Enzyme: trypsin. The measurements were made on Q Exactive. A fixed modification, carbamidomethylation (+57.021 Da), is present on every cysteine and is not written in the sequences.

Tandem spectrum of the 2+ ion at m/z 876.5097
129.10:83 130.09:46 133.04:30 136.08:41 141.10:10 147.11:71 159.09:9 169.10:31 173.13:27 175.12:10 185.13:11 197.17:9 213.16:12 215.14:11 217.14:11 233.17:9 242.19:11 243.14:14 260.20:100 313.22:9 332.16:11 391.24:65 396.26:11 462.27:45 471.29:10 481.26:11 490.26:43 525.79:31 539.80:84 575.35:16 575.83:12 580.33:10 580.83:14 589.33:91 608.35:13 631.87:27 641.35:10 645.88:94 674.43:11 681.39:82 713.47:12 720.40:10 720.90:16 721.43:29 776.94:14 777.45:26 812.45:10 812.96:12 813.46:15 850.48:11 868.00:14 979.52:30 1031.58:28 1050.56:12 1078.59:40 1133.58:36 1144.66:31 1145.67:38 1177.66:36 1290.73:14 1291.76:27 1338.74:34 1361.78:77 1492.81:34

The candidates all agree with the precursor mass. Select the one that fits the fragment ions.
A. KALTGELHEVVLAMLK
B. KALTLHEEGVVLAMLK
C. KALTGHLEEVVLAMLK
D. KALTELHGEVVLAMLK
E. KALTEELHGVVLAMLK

Chosen: C (KALTGHLEEVVLAMLK). Matched b and y fragment ions: 24 for A, 22 for B, 28 for C, 23 for D and 22 for E.

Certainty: firm
Matched peaks: 129.10 (y1-H2O); 130.09 (y1-NH3); 147.11 (y1); 185.13 (int(AL)); 213.16 (int(VL)); 215.14 (int(LT)); 242.19 (y2-H2O); 243.14 (int(LE)); 260.20 (y2); 313.22 (b3); 391.24 (y3); 396.26 (b4-H2O); 462.27 (y4); 471.29 (b5); 481.26 (b9-H2O++); 490.26 (b9++); 539.80 (b10++); 575.35 (y5); 580.33 (b11-H2O++); 589.33 (b11++); 608.35 (b6); 645.88 (b12++); 674.43 (y6); 681.39 (b13++); 720.40 (y13++); 720.90 (y13++ isotope); 721.43 (b7); 776.94 (y14++); 812.45 (y15++); 850.48 (b8); 868.00 (precursor-NH3++); 979.52 (b9); 1031.58 (y9); 1078.59 (b10); 1144.66 (y10); 1145.67 (y10 isotope); 1177.66 (b11); 1290.73 (b12); 1338.74 (y12); 1361.78 (b13); 1492.81 (b14)